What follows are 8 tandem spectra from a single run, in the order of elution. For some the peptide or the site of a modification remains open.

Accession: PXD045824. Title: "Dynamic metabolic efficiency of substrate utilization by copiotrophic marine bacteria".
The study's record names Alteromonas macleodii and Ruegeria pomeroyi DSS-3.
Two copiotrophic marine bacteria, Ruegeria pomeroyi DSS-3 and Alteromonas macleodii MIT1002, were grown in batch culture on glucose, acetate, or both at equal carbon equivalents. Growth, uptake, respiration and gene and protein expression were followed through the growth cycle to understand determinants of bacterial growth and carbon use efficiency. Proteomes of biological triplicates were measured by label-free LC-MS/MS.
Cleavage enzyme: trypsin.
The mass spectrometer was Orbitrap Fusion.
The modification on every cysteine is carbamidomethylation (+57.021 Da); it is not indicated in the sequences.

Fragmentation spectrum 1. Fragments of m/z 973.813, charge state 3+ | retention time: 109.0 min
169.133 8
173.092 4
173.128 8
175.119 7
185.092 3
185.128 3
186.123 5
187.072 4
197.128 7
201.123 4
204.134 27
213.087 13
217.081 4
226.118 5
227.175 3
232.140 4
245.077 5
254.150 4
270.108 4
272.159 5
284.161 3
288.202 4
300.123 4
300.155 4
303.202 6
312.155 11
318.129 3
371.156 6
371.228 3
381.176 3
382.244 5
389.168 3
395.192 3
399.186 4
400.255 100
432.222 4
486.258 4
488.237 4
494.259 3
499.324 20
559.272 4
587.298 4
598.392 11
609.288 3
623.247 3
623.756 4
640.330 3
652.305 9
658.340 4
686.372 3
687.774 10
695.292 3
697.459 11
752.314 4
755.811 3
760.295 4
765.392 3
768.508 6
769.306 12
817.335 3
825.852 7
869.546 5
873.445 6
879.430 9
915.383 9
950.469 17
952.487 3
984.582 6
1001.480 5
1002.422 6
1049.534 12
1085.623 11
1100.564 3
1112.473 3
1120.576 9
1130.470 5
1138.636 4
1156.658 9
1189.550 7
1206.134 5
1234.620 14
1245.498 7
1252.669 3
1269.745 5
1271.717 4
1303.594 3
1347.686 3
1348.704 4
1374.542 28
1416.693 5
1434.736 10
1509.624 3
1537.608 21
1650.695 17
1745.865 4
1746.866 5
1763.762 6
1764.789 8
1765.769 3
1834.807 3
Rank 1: DALEEHGYSQDEYLLATDTAVVVPVGK
Reliability: 99%
Could also be: nothing close
PTMs: none; Explained intensity: 61%; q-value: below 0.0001; Taxon: Ruegeria pomeroyi
Ion assignments: y2 (204.134) | y3 (303.202) | y4 (400.255) | y5 (499.324) | y6 (598.392) | y7 (697.459) | y8 (768.508) | y9 (869.546) | y10 (984.582) | y11 (1085.623) | y12 (1156.658) | y13 (1269.745) | b2 (187.072) | b3 (300.155) | b6 (695.292) | b7 (752.314) | b8 (915.383) | b9 (1002.422) | b10 (1130.470) | b11 (1245.498) | b11++ (623.247) | b12 (1374.542) | b12++ (687.774) | b13 (1537.608) | b13++ (769.306) | b14 (1650.695) | b14++ (825.852) | b15 (1763.762) | b16 (1834.807) | y2-H2O (186.123) | y4-H2O (382.244) | y12-H2O (1138.636) | b10-H2O (1112.473) | b13-H2O++ (760.295) | b14-NH3++ (817.335) | a3 (272.159) | int. VP-CO (169.133) | int. AT (173.092) | int. AL (185.128) | int. VP (197.128) | int. TD (217.081) | int. LL (227.175) | int. DE (245.077) | int. PVG (254.150) | int. TDT (318.129) | int. TAVV (371.228) | int. ATDT (389.168)

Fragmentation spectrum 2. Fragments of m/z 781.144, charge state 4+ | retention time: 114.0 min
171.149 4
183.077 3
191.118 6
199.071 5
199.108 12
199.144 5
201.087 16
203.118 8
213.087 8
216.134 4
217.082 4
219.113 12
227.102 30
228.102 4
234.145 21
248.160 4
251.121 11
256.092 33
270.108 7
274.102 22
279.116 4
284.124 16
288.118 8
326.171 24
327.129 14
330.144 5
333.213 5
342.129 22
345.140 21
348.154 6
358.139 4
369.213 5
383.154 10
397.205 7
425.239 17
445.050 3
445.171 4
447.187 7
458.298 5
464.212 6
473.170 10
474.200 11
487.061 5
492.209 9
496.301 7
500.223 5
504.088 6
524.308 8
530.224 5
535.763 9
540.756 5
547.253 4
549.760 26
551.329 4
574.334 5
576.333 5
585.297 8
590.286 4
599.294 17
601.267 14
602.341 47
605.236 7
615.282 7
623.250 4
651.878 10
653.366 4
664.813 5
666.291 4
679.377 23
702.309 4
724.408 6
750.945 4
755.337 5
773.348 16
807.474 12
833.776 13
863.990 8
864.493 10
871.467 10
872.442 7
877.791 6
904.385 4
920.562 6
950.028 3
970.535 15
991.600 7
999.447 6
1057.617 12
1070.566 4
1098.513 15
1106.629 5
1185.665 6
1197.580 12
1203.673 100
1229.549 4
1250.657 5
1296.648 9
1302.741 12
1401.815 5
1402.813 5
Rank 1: GSEAFMPEDMKTAPEVVVPDALKGAAFVSK
Reliability: 99%
Could also be: nothing close
PTMs: none; Explained intensity: 69%; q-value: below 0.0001; Taxon: Ruegeria pomeroyi
Ion assignments: y2 (234.145) | y3 (333.213) | y7 (679.377) | y8 (807.474) | y9 (920.562) | y10 (991.600) | y10++ (496.301) | y11 (1106.629) | y12 (1203.673) | y12++ (602.341) | y13 (1302.741) | y13++ (651.878) | y14 (1401.815) | y15++ (750.945) | y17++ (863.990) | y17+++ (576.333) | y19++ (950.028) | y24+++ (833.776) | b3 (274.102) | b4 (345.140) | b5 (492.209) | b6 (623.250) | y2-H2O (216.134) | y12-H2O (1185.665) | b3-H2O (256.092) | b4-H2O (327.129) | b5-H2O (474.200) | b6-H2O (605.236) | a5 (464.212) | int. VV-CO (171.149) | int. EA-H2O (183.077) | int. AF-CO (191.118) | int. SE-H2O (199.071) | int. PE-CO (199.108) | int. VV (199.144) | int. EA (201.087) | int. PD (213.087) | int. SE (217.082) | int. AF (219.113) | int. PE (227.102) | int. FM-CO (251.121) | int. SEA-H2O (270.108) | int. FM (279.116) | int. PDA (284.124) | int. SEA (288.118) | int. PEV (326.171) | int. EAF-H2O (330.144) | int. PED (342.129) | int. EAF (348.154) | int. APEV (397.205) | int. PEVV (425.239) | int. MPED (473.170) | int. PEVVV (524.308) | int. PEDMK (601.267) | int. PEDMKT (702.309) | y17++ 13C (864.493) | y14 13C (1402.813)

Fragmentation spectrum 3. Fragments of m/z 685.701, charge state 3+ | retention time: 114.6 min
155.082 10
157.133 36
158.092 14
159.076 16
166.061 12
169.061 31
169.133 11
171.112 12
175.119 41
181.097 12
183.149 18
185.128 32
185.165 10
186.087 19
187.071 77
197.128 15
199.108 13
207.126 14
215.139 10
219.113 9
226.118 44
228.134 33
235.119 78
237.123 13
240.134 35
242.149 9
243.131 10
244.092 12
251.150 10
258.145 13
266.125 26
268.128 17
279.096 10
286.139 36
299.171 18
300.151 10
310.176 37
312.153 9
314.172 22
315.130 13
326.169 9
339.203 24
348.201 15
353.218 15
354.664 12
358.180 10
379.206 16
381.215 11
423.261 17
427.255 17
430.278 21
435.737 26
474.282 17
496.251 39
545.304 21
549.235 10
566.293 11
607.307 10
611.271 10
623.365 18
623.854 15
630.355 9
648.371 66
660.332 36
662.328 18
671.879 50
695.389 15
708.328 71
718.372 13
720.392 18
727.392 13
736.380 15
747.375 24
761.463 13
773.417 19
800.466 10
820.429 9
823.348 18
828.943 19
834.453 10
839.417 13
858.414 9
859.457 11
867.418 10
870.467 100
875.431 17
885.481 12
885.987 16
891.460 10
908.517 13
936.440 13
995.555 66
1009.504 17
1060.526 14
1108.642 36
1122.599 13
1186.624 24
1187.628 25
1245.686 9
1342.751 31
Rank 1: EGVLNAEPHISFLPQLYK
Reliability: 99%
Could also be: nothing close
PTMs: none; Explained intensity: 34%; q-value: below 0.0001; Taxon: Ruegeria pomeroyi
Ion assignments: y2 (310.176) | y3 (423.261) | y5 (648.371) | y6 (761.463) | y7 (908.517) | y8 (995.555) | y9 (1108.642) | y10 (1245.686) | y11 (1342.751) | y11++ (671.879) | y14++ (828.943) | y15++ (885.481) | b2 (187.071) | b3 (286.139) | b10 (1060.526) | y12-H2O++ (727.392) | y14-NH3++ (820.429) | b2-H2O (169.061) | b3-H2O (268.128) | b4-H2O (381.215) | b6-H2O (566.293) | a2 (159.076) | a3 (258.145) | int. LNA (299.171) | int. NAE (315.130) | int. LPQ (339.203) | int. PHI (348.201) | int. PHISFL (695.389) | y15++ 13C (885.987)

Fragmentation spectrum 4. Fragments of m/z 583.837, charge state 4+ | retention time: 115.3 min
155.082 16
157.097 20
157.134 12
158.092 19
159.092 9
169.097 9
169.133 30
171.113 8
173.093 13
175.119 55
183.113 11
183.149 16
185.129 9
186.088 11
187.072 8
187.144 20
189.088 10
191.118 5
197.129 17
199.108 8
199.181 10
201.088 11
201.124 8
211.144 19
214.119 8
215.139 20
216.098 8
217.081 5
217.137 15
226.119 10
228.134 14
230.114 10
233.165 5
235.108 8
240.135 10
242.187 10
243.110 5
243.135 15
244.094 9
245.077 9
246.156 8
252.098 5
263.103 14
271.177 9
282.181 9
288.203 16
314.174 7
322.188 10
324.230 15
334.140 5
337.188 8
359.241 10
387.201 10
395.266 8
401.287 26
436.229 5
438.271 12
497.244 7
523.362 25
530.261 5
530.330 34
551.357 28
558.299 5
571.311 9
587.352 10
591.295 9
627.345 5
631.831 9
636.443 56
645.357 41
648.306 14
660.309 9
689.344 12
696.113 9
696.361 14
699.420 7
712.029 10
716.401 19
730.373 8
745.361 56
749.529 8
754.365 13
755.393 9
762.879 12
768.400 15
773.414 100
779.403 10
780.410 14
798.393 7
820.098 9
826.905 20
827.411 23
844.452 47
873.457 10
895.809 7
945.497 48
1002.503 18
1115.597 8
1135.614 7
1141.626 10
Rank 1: IKAPLIIEAANGPVTAGADEILR
Reliability: 99%
Could also be: nothing close
PTMs: none; Explained intensity: 53%; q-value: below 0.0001; Taxon: Ruegeria pomeroyi
Ion assignments: y1 (175.119) | y2 (288.203) | y3 (401.287) | y4 (530.330) | y5 (645.357) | y6 (716.401) | y7 (773.414) | y8 (844.452) | y9 (945.497) | y11 (1141.626) | y11++ (571.311) | b2 (242.187) | b5 (523.362) | b6 (636.443) | b7 (749.529) | y1-NH3 (158.092) | y2-NH3 (271.177) | y5-H2O (627.345) | y5-H2O++ (314.174) | b4-NH3++ (197.129) | b12-H2O++ (587.352) | int. GP (155.082) | int. AP (169.097) | int. TA (173.093) | int. VT-H2O (183.113) | int. PL-CO (183.149) | int. AN (186.088) | int. AD (187.072) | int. EA (201.088) | int. VT (201.124) | int. PL (211.144) | int. IE-CO (215.139) | int. DE-CO (217.081) | int. TAG (230.114) | int. ANG (243.110) | int. IE (243.135) | int. GAD (244.094) | int. DE (245.077) | int. APL (282.181) | int. PLI (324.230) | int. APLI (395.266)
Likely interfering peptide: VGAFDFLEKPFNPDR (3+), giving b2 (157.097) | b3 (228.134) | y3 (387.201) | y5 (648.306) | y6 (745.361) | y7 (873.457) | y8 (1002.503)

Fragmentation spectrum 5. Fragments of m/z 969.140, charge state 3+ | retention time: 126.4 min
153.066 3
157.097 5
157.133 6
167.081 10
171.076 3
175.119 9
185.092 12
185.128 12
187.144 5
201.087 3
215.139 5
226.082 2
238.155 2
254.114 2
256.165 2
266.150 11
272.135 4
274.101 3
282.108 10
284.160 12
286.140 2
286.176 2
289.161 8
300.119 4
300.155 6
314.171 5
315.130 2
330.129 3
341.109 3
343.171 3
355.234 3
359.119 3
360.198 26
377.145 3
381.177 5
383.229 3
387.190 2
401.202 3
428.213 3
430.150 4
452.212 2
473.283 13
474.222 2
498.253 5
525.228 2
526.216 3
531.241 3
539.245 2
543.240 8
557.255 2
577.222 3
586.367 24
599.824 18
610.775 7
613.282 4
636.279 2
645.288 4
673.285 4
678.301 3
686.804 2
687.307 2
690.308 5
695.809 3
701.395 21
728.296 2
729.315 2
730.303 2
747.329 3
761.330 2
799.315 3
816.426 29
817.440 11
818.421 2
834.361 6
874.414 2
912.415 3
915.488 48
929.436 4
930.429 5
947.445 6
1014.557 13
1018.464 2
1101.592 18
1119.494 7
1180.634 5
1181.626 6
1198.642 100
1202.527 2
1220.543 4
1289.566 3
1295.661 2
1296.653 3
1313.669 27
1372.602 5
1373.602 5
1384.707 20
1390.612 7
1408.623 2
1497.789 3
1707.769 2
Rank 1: IAENDFGSLGDTSTLADPSVVDDLIANR
Reliability: 99%
Could also be: nothing close
PTMs: none; Explained intensity: 84%; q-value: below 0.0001; Taxon: Ruegeria pomeroyi
Ion assignments: y1 (175.119) | y2 (289.161) | y3 (360.198) | y4 (473.283) | y5 (586.367) | y6 (701.395) | y7 (816.426) | y8 (915.488) | y9 (1014.557) | y10 (1101.592) | y11 (1198.642) | y11++ (599.824) | y12 (1313.669) | y13 (1384.707) | y14 (1497.789) | b2 (185.128) | b3 (314.171) | b4 (428.213) | b5 (543.240) | b6 (690.308) | b7 (747.329) | b8 (834.361) | b9 (947.445) | b11 (1119.494) | b12 (1220.543) | b14 (1408.623) | b17 (1707.769) | y2-NH3 (272.135) | y3-NH3 (343.171) | y11-H2O (1180.634) | y12-H2O (1295.661) | y12-NH3 (1296.653) | b5-H2O (525.228) | b5-NH3 (526.216) | b6-NH3 (673.285) | b7-H2O (729.315) | b7-NH3 (730.303) | b9-H2O (929.436) | b12-H2O (1202.527) | b13-H2O (1289.566) | b14-H2O (1390.612) | a2 (157.133) | a3 (286.176) | int. PS-CO (157.097) | int. PS-H2O (167.081) | int. PS (185.092) | int. TL-CO (187.144) | int. AE (201.087) | int. TL (215.139) | int. PSV-H2O (266.150) | int. GDT (274.101) | int. DPS-H2O (282.108) | int. PSV (284.160) | int. LGD (286.140) | int. DPS (300.119) | int. LAD (300.155) | int. AEN (315.130) | int. VDD (330.129) | int. END-H2O (341.109) | int. END (359.119) | int. NDF (377.145) | int. PSVV (383.229) | int. LGDT (387.190) | int. TLAD (401.202) | int. PSVVD (498.253) | int. PSVVDD (613.282)

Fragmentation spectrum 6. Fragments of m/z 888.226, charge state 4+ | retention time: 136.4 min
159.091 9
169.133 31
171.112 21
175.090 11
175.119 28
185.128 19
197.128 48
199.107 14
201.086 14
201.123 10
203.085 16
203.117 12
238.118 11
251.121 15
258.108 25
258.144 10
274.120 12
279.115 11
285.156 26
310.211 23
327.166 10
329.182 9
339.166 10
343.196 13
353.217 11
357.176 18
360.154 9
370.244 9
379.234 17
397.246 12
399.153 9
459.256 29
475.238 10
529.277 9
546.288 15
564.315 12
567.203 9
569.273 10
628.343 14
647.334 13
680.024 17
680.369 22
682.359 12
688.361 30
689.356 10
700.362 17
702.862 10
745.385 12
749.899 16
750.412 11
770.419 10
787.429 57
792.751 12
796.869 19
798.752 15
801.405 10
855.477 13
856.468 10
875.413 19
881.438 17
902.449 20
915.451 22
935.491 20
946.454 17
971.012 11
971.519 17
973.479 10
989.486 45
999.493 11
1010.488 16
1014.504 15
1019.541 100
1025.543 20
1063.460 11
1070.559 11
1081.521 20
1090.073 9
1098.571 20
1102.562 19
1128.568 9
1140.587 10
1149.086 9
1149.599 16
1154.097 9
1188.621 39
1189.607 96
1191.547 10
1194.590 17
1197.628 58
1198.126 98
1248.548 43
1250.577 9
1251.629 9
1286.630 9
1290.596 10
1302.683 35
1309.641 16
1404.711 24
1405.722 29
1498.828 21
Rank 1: IGNLMGLSGLSLPTGTPACGLTLLGRPDGEEALLR
Reliability: 90%
Could also be: nothing close
PTMs: only the fixed ones; Explained intensity: 36%; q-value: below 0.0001; Taxon: Ruegeria pomeroyi
Ion assignments: y1 (175.119) | y7 (787.429) | y8 (902.449) | y9 (999.493) | y14++ (770.419) | y16++ (855.477) | y17++ (935.491) | y18++ (971.012) | y19++ (1019.541) | y19+++ (680.024) | y21++ (1098.571) | y22++ (1149.086) | y23++ (1197.628) | y23+++ (798.752) | b2 (171.112) | b3 (285.156) | b5 (529.277) | y21-NH3++ (1090.073) | y22-NH3++ (1140.587) | y23-H2O++ (1188.621) | b6-NH3 (569.273) | b7-NH3 (682.359) | b11-H2O (1025.543) | int. GLS (258.144) | int. GTPA (327.166) | int. PTGT (357.176) | y18++ 13C (971.519) | y23++ 13C (1198.126)

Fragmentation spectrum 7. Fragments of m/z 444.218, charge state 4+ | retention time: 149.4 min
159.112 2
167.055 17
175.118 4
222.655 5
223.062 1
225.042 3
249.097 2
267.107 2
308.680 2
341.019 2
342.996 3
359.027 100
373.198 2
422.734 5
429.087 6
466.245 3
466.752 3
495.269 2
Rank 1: EHIDANYSVEGDLRR
Reliability: 99%
Could also be: nothing close
PTMs: none; Explained intensity: 16%; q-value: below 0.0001; Taxon: Ruegeria pomeroyi
Ion assignments: y1 (175.118) | y3++ (222.655) | y5++ (308.680) | y6++ (373.198) | y7++ (422.734) | y8++ (466.245) | b2 (267.107) | b2-H2O (249.097)

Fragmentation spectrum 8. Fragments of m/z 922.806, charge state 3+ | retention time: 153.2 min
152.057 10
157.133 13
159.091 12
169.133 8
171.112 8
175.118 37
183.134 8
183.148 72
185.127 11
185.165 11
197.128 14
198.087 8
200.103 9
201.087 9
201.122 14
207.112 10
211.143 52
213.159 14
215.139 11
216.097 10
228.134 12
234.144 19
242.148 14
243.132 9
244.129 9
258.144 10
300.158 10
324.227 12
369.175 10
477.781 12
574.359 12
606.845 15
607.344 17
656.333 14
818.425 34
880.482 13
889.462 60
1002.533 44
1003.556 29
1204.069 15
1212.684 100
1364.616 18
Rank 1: WKGDIESFAGTSAGFPIIADEGLAVSK
Reliability: 60%
Could also be: nothing close
Ion assignments: y2 (234.144) | y6 (574.359) | y8 (818.425) | y9 (889.462) | y12 (1212.684) | y12++ (606.845) | int. SAG-H2O (198.087) | int. SAG (216.097) | int. GLA (242.148) | int. AVS (258.144) | int. PII (324.227) | W immonium (159.091) | y12++ 13C (607.344)